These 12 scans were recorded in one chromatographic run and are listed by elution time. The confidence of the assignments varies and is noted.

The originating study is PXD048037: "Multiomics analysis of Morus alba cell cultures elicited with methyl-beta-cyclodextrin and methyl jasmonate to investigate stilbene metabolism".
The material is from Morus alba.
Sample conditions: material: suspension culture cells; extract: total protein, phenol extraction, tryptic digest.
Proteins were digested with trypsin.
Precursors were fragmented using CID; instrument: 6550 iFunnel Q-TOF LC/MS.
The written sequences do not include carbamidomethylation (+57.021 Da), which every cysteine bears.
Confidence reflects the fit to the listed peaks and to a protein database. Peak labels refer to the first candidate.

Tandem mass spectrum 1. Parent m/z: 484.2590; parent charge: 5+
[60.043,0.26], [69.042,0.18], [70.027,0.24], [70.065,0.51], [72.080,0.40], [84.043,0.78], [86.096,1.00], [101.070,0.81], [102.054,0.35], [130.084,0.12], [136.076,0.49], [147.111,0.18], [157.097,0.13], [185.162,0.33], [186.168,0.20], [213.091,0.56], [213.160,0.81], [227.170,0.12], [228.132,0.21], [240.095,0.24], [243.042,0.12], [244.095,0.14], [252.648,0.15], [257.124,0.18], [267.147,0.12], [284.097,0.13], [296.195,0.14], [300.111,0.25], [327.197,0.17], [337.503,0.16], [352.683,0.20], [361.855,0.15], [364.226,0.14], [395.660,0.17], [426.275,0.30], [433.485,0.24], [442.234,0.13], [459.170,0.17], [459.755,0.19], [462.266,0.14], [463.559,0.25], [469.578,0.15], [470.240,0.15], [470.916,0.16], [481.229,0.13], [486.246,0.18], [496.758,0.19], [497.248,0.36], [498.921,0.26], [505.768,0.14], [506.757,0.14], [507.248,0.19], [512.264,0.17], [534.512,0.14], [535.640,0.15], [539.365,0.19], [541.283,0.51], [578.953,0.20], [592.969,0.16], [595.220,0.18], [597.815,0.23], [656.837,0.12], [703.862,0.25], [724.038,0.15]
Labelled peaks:
immonium P: 70.065
immonium V: 72.080
immonium E-H2O: 84.043
immonium L/I: 86.096
immonium Q: 101.070
immonium E: 102.054
y1: 147.111
a2: 185.162
b2: 213.160
AQG internal: 257.124
b4: 426.275
y13 3+: 469.578
y9-H2O 2+: 496.758
y9-NH3 2+: 497.248
y9 2+: 505.768
b5: 539.365
y10 2+: 541.283
y11 2+: 597.815
y13 2+: 703.862
b20 3+: 724.038
Interpretation: VLVNIEQQSPDIAQGVHGHFTK
Estimated confidence: 90%
Formula: C107H169N31O33
Error: +3.6 ppm
Intensity explained: 49%
Backbone bonds with an ion: 9 of 21
Protein: S-adenosylmethionine synthase (L484_013867, W9QYE6)
Measured neutral mass: 2416.259 Da

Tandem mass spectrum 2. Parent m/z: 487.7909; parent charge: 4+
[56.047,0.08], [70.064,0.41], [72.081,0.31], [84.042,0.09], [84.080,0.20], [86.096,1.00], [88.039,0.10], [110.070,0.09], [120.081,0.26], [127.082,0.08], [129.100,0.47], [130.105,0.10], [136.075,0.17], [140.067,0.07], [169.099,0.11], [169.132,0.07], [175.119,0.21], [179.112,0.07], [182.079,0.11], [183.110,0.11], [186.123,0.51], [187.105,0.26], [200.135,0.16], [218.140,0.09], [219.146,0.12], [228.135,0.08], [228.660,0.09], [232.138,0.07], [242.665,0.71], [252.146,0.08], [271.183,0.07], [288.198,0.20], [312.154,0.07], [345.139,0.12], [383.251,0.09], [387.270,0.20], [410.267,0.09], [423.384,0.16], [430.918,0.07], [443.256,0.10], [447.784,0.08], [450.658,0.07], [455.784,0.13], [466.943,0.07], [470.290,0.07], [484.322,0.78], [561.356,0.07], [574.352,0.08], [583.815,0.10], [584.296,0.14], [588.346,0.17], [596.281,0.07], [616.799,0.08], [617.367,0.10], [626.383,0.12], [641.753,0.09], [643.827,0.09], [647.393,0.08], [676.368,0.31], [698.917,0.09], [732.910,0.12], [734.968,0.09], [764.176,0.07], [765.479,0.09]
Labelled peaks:
immonium P: 70.064
immonium V: 72.081
immonium K-NH3: 84.080
immonium L/I: 86.096
immonium F: 120.081
b2-NH3: 169.099
y1: 175.119
b2: 186.123
QV internal: 228.135
b5-H2O 2+: 232.138
y4 2+: 242.665
y7 2+: 383.251
y3: 387.270
y4: 484.322
b11-NH3 2+: 583.815
y16 3+: 588.346
b13 2+: 676.368
y12 2+: 698.917
b14 2+: 732.910
Interpretation: GKPPTAFEQVKPALPVLR
Estimated confidence: 90%
Formula: C91H150N24O23
Error: +2.0 ppm
Intensity explained: 54%
Backbone bonds with an ion: 7 of 17
Measured neutral mass: 1947.134 Da

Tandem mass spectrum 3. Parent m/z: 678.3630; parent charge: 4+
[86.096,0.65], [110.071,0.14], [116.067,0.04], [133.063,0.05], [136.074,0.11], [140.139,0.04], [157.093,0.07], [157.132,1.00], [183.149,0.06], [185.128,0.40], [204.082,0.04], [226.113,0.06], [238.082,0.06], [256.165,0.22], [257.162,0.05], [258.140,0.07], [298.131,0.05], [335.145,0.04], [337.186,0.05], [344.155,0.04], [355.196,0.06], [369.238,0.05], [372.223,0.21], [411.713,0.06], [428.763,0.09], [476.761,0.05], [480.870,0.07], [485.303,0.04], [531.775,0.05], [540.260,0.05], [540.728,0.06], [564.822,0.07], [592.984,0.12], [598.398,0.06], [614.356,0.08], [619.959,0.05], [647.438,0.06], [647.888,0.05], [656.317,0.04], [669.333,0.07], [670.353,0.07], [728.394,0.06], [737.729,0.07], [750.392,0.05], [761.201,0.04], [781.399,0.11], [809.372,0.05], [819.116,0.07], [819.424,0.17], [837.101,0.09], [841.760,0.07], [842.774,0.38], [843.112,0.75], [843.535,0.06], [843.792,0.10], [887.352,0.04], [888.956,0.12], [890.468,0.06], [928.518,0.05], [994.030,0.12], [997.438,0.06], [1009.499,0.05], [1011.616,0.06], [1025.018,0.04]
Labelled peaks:
immonium L/I: 86.096
immonium H: 110.071
a2: 157.132
b2: 185.128
b3: 256.165
y2-H2O: 257.162
y2-NH3: 258.140
y3-NH3: 355.196
y3: 372.223
y4: 485.303
y16 3+: 592.984
y5: 598.398
y20 3+: 737.729
y21 3+: 781.399
y23 3+: 842.774
y23 3+ isotope: 843.112
y16 2+: 888.956
y18 2+: 994.030
y9: 1011.616
Interpretation: AIAIMSHPIPNTNDSHSVQVILPQK
Estimated confidence: 90%
Formula: C119H196N34O36S
Error: -1.6 ppm
Intensity explained: 63%
Backbone bonds with an ion: 10 of 24
Measured neutral mass: 2709.423 Da

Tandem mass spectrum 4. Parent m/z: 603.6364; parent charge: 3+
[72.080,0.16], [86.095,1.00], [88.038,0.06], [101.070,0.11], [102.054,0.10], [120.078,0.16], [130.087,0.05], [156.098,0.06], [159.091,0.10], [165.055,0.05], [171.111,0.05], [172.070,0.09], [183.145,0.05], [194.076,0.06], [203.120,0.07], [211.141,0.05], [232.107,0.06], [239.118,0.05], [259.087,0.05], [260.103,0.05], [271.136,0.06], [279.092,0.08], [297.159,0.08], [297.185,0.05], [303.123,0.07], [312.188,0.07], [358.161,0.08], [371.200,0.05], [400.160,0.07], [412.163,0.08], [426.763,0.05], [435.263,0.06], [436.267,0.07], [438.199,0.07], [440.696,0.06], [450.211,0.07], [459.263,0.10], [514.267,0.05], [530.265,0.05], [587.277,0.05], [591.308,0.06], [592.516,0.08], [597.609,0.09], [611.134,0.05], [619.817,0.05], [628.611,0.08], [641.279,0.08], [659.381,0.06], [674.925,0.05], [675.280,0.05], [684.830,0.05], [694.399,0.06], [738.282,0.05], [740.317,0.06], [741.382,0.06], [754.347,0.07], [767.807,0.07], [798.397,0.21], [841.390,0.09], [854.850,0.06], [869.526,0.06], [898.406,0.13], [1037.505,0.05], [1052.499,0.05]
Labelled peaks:
immonium V: 72.080
immonium L/I: 86.095
immonium D: 88.038
immonium E: 102.054
y1-NH3: 130.087
b2: 172.070
b3: 271.136
VEE internal: 358.161
y11 2+: 591.308
y5: 641.279
b7: 741.382
y6: 754.347
b8: 798.397
y7: 841.390
y8: 898.406
Interpretation: NGVEEVLGLGSLSDYEK
Estimated confidence: 99%
Formula: C78H125N19O30
Error: +1.9 ppm
Intensity explained: 42%
Backbone bonds with an ion: 9 of 16
Protein: Malate dehydrogenase (L484_018688, W9S9W9)
Measured neutral mass: 1807.887 Da

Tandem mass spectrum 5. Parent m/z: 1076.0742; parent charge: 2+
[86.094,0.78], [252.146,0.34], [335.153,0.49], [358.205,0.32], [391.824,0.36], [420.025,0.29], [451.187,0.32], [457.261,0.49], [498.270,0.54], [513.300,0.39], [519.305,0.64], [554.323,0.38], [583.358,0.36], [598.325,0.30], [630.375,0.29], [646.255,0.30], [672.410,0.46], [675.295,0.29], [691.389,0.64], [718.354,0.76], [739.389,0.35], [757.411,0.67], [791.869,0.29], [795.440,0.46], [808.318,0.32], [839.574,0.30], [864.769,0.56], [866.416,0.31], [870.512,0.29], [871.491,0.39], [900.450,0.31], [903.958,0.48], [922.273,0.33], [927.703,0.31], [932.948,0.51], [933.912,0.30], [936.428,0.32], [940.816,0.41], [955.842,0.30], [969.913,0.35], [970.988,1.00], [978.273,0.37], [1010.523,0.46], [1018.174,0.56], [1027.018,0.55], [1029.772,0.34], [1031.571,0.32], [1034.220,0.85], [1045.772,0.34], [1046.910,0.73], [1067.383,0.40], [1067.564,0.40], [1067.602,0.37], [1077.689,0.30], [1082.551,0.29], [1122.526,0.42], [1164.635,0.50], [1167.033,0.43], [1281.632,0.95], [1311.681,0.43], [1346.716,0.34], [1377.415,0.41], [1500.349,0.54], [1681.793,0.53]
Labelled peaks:
immonium L/I: 86.094
y2: 335.153
PHSE internal: 451.187
y6: 718.354
b8: 757.411
b9: 870.512
y18 2+: 970.988
y19-H2O 2+: 1010.523
precursor-NH3 2+: 1067.564
y11: 1281.632
Interpretation: IPLFSAAGLPHSEIAAQICR
Estimated confidence: 90%
Formula: C96H155N27O27S
Error: +1.5 ppm
Intensity explained: 22%
Backbone bonds with an ion: 5 of 19
Protein: V-type proton ATPase subunit (L484_006060, W9QL95)
Measured neutral mass: 2150.134 Da

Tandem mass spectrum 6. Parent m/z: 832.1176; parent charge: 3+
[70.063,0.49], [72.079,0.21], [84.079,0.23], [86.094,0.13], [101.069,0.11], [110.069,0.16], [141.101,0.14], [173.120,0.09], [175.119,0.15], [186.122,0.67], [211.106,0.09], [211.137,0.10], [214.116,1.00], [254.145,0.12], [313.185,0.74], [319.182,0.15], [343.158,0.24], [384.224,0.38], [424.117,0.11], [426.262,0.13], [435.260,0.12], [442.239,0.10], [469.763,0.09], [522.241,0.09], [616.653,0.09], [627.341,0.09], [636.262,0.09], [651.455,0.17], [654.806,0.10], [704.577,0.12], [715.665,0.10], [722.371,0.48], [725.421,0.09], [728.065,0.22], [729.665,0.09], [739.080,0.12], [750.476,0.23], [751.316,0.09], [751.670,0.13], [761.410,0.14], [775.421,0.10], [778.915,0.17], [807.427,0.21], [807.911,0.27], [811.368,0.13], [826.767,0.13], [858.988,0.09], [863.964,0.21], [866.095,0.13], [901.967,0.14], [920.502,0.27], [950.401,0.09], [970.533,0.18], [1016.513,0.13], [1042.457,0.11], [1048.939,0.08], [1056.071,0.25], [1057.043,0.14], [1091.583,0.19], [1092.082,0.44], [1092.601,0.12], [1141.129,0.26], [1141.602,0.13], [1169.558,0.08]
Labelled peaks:
immonium P: 70.063
immonium V: 72.079
immonium L/I: 86.094
immonium H: 110.069
y1: 175.119
a2: 186.122
b2: 214.116
b3: 313.185
VAGD internal: 343.158
b4: 384.224
y14 2+: 722.371
y7-NH3: 775.421
y15 2+: 778.915
y16 2+: 807.427
y17 2+: 863.964
y18 2+: 920.502
y9: 1016.513
y21 2+: 1056.071
y22 2+: 1091.583
y22 2+ isotope: 1092.082
y23 2+: 1141.129
Interpretation: NVVAGDVLIGLPSSGVHSNGFSLVR
Estimated confidence: 90%
Formula: C110H180N32O34
Error: -1.2 ppm
Intensity explained: 56%
Backbone bonds with an ion: 10 of 24
Protein: phosphoribosylformylglycinamidine cyclo-ligase (L484_004901, W9R3S0)
Measured neutral mass: 2493.331 Da

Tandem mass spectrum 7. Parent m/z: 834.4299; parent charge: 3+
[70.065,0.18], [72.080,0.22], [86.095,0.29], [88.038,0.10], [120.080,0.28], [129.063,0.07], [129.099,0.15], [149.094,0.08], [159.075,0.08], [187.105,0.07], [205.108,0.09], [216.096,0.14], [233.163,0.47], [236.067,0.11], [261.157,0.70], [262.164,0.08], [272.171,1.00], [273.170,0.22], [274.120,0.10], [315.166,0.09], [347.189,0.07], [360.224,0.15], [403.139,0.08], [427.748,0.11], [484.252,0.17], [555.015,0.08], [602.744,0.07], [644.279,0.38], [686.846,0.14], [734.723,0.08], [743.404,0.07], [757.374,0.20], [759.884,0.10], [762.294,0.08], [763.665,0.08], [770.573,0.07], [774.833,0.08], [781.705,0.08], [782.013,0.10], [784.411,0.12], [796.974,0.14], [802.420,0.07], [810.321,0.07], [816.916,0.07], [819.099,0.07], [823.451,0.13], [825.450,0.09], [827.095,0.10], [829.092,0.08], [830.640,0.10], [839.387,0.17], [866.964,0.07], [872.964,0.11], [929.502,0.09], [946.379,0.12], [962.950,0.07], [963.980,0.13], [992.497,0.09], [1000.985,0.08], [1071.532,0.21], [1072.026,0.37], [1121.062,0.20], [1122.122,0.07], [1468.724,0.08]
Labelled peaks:
immonium P: 70.065
immonium V: 72.080
immonium L/I: 86.095
immonium D: 88.038
immonium F: 120.080
VS internal: 187.105
SQ internal: 216.096
a2: 233.163
b2: 261.157
y2: 272.171
CI internal: 274.120
VSQ internal: 315.166
b3: 360.224
y4: 484.252
y5: 644.279
y6: 757.374
b13 2+: 759.884
b15 2+: 872.964
b16 2+: 929.502
y16 2+: 963.980
b17-NH3 2+: 1000.985
y18 2+: 1071.532
y18 2+ isotope: 1072.026
y19 2+: 1121.062
y12: 1468.724
Interpretation: FLVSQGCIKPLCDLLICPDPR
Estimated confidence: 90%
Formula: C110H181N29O31S3
Error: +1.5 ppm
Intensity explained: 61%
Backbone bonds with an ion: 9 of 20
Protein: Importin subunit alpha (L484_006217, W9R5N1)
Measured neutral mass: 2500.268 Da

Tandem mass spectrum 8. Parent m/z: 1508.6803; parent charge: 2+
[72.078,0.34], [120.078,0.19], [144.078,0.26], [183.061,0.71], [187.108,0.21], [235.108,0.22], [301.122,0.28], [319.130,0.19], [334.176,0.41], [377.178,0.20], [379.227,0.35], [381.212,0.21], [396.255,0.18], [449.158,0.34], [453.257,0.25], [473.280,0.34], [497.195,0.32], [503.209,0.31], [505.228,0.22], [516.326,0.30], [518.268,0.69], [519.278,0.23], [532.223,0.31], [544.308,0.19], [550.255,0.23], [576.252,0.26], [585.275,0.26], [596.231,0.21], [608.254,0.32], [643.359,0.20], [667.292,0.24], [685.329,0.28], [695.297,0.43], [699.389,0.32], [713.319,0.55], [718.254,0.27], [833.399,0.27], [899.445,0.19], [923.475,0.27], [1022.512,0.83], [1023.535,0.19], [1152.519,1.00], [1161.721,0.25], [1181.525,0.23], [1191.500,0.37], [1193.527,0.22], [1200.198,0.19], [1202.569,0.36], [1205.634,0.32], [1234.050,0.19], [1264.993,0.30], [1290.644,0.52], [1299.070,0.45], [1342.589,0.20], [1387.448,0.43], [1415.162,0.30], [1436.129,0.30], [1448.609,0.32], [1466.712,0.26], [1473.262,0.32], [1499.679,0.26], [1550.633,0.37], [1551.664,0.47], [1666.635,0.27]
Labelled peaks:
immonium V: 72.078
immonium F: 120.078
b2: 235.108
b3: 334.176
y3: 381.212
y4: 518.268
b5: 550.255
b6-H2O: 695.297
b6: 713.319
y6: 833.399
b9: 1022.512
y19 2+: 1152.519
y9: 1191.500
y20 2+: 1234.050
b13: 1466.712
precursor-H2O 2+: 1499.679
y12: 1550.633
Interpretation: SFVSEYPIVSIEDPFDQDDWEHYAK
Estimated confidence: 90%
Formula: C139H190N30O46
Error: +0.3 ppm
Intensity explained: 33%
Backbone bonds with an ion: 10 of 24
Protein: phosphopyruvate hydratase (L484_003561, W9RDF9)
Measured neutral mass: 3015.346 Da

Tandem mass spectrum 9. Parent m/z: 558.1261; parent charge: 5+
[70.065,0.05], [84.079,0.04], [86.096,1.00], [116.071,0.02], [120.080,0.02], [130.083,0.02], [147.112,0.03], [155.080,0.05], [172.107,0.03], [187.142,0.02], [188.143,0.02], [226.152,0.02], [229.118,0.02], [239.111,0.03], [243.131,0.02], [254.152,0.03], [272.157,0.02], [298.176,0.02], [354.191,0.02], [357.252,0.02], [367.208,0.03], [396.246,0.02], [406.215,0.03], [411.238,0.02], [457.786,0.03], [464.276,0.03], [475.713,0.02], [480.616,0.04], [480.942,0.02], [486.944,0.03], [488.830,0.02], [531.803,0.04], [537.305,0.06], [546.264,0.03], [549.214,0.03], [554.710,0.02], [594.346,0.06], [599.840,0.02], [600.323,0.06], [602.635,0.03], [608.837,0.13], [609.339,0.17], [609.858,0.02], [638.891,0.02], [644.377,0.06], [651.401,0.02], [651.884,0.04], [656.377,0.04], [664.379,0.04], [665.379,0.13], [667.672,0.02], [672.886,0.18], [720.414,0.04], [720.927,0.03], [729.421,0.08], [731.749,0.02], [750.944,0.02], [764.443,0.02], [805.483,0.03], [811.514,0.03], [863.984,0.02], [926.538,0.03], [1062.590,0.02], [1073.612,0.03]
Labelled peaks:
immonium P: 70.065
immonium L/I: 86.096
immonium F: 120.080
y1: 147.112
GP internal: 155.080
VE internal: 229.118
b2: 239.111
PLS internal: 298.176
y3: 357.252
b3: 367.208
b10 2+: 531.803
y9 2+: 537.305
precursor-NH3 5+: 554.710
b12-H2O 2+: 599.840
b12-NH3 2+: 600.323
b12 2+: 608.837
b12 2+ isotope: 609.339
y11 2+: 644.377
b13-H2O 2+: 656.377
b6: 664.379
b13 2+: 665.379
y12 2+: 672.886
y13-H2O 2+: 720.414
y13 2+: 729.421
y15-H2O 2+: 805.483
y7: 811.514
y8: 926.538
b10: 1062.590
y9: 1073.612
Interpretation: THKPLSVELGPGILGTIFDGIQRPLK
Estimated confidence: 99%
Formula: C128H212N34O35
Error: +3.1 ppm
Intensity explained: 73%
Backbone bonds with an ion: 13 of 25
Protein: V-type proton ATPase catalytic subunit A (L484_003800, W9S238)
Measured neutral mass: 2785.594 Da

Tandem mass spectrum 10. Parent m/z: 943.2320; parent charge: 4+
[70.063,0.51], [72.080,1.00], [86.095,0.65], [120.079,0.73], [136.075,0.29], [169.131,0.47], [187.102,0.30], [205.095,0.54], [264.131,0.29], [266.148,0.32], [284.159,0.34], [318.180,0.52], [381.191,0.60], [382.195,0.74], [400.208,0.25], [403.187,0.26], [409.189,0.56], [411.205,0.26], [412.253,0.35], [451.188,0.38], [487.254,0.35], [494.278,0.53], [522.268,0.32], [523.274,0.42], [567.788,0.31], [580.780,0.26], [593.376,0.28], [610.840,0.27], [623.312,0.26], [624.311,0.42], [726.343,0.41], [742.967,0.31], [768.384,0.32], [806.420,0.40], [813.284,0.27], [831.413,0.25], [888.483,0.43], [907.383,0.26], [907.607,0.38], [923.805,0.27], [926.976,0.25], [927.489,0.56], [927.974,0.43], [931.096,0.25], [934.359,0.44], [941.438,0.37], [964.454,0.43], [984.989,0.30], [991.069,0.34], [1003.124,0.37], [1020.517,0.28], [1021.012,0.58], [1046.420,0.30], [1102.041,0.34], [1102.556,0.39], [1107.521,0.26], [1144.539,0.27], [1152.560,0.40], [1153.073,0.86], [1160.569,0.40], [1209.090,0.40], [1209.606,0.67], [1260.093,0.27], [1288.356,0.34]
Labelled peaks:
immonium P: 70.063
immonium V: 72.080
immonium L/I: 86.095
immonium Y: 136.075
y11 2+: 580.780
b8-H2O: 831.413
b9: 964.454
y11: 1160.569
Interpretation: VVTIDGYTDVAPNNGLQLLQAVVTQPVSVGICGSER
Estimated confidence: 60%
Measured neutral mass: 3768.899 Da

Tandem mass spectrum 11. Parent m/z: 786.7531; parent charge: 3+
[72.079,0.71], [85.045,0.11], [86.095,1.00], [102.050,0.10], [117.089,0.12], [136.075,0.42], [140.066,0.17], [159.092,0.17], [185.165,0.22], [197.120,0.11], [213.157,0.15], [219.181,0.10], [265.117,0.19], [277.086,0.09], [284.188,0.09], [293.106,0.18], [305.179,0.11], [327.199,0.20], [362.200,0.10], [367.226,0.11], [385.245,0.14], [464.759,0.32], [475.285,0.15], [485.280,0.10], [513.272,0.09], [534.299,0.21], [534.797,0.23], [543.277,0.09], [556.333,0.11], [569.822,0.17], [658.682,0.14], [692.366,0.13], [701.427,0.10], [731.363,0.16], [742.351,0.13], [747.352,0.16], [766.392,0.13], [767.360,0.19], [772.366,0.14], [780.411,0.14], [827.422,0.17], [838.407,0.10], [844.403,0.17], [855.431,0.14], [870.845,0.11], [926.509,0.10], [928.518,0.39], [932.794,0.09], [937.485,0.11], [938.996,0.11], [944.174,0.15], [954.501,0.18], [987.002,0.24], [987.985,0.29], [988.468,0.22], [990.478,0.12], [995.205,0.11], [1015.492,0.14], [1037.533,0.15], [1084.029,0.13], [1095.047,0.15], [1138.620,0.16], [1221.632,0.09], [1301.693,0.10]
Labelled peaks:
immonium V: 72.079
immonium L/I: 86.095
immonium Y: 136.075
immonium W: 159.092
a2: 185.165
b2: 213.157
y3: 305.179
b3: 327.199
y4: 362.200
y9 2+: 464.759
y5: 475.285
a4: 485.280
b4: 513.272
b6: 742.351
b7-NH3: 838.407
b7: 855.431
y9: 928.518
b8-NH3: 937.485
b8: 954.501
b10: 1138.620
b11: 1301.693
Interpretation: VLNWDNIVLAYEPVWAIGTGK
Estimated confidence: 99%
Formula: C112H168N26O30
Error: -1.9 ppm
Intensity explained: 45%
Backbone bonds with an ion: 12 of 20
Protein: Triosephosphate isomerase (L484_025239, W9S4U6)
Measured neutral mass: 2357.237 Da

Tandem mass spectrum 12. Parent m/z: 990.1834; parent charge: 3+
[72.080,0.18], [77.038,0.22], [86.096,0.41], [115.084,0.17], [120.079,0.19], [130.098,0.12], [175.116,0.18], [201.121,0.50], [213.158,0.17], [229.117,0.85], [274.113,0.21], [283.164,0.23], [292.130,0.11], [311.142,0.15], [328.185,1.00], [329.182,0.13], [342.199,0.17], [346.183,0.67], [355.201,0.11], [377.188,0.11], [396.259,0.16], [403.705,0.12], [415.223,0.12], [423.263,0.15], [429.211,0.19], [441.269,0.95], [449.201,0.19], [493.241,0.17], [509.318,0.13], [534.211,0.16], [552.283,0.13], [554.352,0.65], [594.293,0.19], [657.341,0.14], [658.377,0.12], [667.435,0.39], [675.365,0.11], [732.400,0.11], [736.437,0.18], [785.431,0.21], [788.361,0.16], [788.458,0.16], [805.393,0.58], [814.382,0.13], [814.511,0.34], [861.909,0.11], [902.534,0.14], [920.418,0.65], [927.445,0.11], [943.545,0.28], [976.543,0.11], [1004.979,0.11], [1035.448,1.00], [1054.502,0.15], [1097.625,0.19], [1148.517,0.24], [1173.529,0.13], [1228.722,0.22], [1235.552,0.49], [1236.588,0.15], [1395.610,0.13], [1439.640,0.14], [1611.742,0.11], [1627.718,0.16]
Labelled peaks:
immonium V: 72.080
immonium L/I: 86.096
immonium F: 120.079
y1: 175.116
a2: 201.121
LV internal: 213.158
b2: 229.117
SGF internal: 292.130
b3: 328.185
y3: 346.183
b4-H2O: 423.263
b4: 441.269
FETA internal: 449.201
y4: 493.241
b5: 554.352
y5: 594.293
b6: 667.435
y7-NH3: 788.361
y7: 805.393
y15 2+: 814.382
b7: 814.511
y16-H2O 2+: 861.909
y8: 920.418
y17 2+: 927.445
b8: 943.545
y19-NH3 2+: 1004.979
y9: 1035.448
b10-H2O: 1097.625
y10: 1148.517
b11: 1228.722
y11: 1235.552
y13: 1439.640
y15: 1627.718
Interpretation: DLVLLLFETALLTSGFSLDDPNTFGNR
Estimated confidence: 99%
Formula: C135H210N32O43
Error: +1.8 ppm
Intensity explained: 72%
Backbone bonds with an ion: 20 of 26
Protein: Heat shock cognate protein 80 (L484_020213, W9RXY8)
Measured neutral mass: 2967.528 Da